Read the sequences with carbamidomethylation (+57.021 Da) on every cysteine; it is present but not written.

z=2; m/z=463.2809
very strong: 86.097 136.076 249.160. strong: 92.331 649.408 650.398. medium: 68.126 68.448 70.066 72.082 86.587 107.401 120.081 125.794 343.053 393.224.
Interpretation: KFVFKEK
Assignment confidence: 60%
Other candidates: none close
Precursor neutral mass: 924.547 Da
Interpreted peaks: imm. V (72.08); imm. F (120.08); b5 (650.40)

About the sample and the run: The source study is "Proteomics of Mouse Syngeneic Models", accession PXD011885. Derived from Mus musculus. Sample details: strain: F9; tumor type: teratocarcinoma; extract: membrane-enriched fraction. Digestion was done with trypsin. Fragmentation was carried out by HCD, with Q Exactive as the instrument.